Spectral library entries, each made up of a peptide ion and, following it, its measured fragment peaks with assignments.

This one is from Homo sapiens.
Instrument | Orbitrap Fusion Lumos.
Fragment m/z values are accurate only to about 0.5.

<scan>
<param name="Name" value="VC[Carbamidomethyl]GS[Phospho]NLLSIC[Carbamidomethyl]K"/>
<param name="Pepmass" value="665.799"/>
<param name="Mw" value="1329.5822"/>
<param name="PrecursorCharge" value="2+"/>
<masses>567.5 973.6 507.4 307.2 616.6 974.6 620.4 705.0 120.1 260.1 136.1 129.2 595.5 891.1 117.2 648.3 617.5 143.1 147.2 420.3 243.2 568.4 232.2 152.1 613.3 508.4 676.4 558.6 810.5 621.4 523.3 576.4 199.2 607.6 712.4 847.4 627.4 733.5 177.2 226.2 185.2 130.2 647.4 169.2 599.5 531.5 514.4 227.2 630.5 609.4 133.1 1080.6 1071.6 549.2 586.3 175.1 110.2 711.4 649.4 246.2 201.2 862.5 848.5 483.3</masses>
<heights>1000 900 843 721 679 492 484 481 459 410 354 351 338 325 310 304 289 287 273 246 236 235 227 227 223 218 214 213 210 202 193 192 186 181 180 179 178 175 172 170 165 161 161 160 159 155 155 154 153 152 152 151 151 150 144 142 142 141 141 141 140 140 138 138</heights>
<annotation>"y10-H3PO4++" "y9-H3PO4" "y4" "y2" "" "y9-H3PO4 iso1" "y5" "" "" "b2" "" "y1-H2O" "" "" "" "" "" "" "y1" "y3" "" "" "a2" "" "b6-H3PO4" "y4 iso1" "" "" "" "y5 iso1" "" "" "" "" "" "y7" "" "y6" "" "" "" "" "" "" "" "" "" "" "" "" "" "" "y9" "" "" "" "" "b6" "" "" "" "" "" ""</annotation>
</scan>
Certainty: 0.99

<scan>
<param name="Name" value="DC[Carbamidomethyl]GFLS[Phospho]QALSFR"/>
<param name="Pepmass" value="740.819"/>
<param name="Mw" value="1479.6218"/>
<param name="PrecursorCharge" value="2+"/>
<masses>184.1 903.6 333.1 242.1 1107.6 452.4 409.3 723.4 120.1 790.5 904.6 722.3 593.5 175.2 642.3 522.3 888.5 276.1 133.2 692.5 185.2 1108.6 136.1 791.5 122.1 480.2 554.5 643.2 129.1 183.2 569.3 199.2 539.2 648.3 169.1 211.1 498.3 201.2 691.6 1050.6 705.4 159.1 627.5 410.3 152.1 628.3 227.2 112.0 525.5 625.3 682.6 660.4 535.3 173.2 322.2 731.5 712.5 365.1 721.4 187.2 171.1 526.4 259.2 612.5</masses>
<heights>1000 998 637 608 598 586 582 570 548 516 513 479 421 405 393 378 375 372 363 358 358 358 338 334 322 306 301 301 298 297 261 260 256 256 254 249 244 244 243 243 242 241 237 236 233 230 230 221 221 217 215 211 208 206 206 205 204 204 202 202 201 200 199 199</heights>
<annotation>"" "y8-H3PO4" "b3" "" "y10-H3PO4" "" "y3" "" "imm(F)" "y7-H3PO4 or b7-H3PO4" "y8-H3PO4 iso1" "" "y5" "y1" "" "y4" "y7" "b2" "" "" "" "y10-H3PO4 iso1" "" "" "" "b4" "y10-H3PO4++" "" "" "" "" "" "" "" "" "" "" "" "" "y9-H3PO4" "" "" "" "" "" "" "" "" "" "" "" "" "" "" "y2" "" "" "" "y6" "" "" "" "" ""</annotation>
</scan>
Certainty: 0.99

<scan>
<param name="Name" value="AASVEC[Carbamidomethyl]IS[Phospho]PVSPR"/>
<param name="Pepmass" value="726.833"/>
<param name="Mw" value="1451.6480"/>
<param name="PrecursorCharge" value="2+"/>
<masses>628.4 555.3 129.1 629.3 143.1 272.2 1026.6 175.1 737.5 359.2 659.3 678.3 624.4 897.5 230.2 212.1 243.2 147.1 559.4 708.5 597.5 722.4 311.2 240.1 199.2 492.2 226.2 677.5 1027.6 547.3 709.4 215.2 159.1 630.3 228.2 157.1 669.4 611.5 283.2 173.1 458.3 187.2 610.4 201.2 372.2 694.0 612.4 312.2 631.4 213.1 513.6 136.1 258.1 692.3 130.1 648.4 171.1 625.5 185.1 216.2 586.3 442.3 412.3 679.4</masses>
<heights>1000 914 804 712 619 616 604 532 520 490 470 469 463 463 452 419 415 412 406 396 393 391 391 390 387 369 369 367 366 356 355 349 348 348 346 338 335 333 329 326 325 325 323 321 316 314 311 306 303 296 290 286 283 283 282 281 281 281 280 280 278 274 271 271</heights>
<annotation>"" "y5" "" "" "b2" "y2" "y9-H3PO4" "y1" "y7-H3PO4" "y3" "" "parent-H3PO4++" "y6-H3PO4" "y8-H3PO4 or b9-H3PO4" "b3" "b3-H2O" "" "" "" "" "" "y6" "b4-H2O" "" "" "" "" "" "y9-H3PO4 iso1" "" "" "" "" "" "" "" "" "" "" "" "y4 or b5" "" "" "" "" "" "" "" "" "" "" "" "" "" "" "" "" "" "" "" "" "" "" ""</annotation>
</scan>
Certainty: 0.98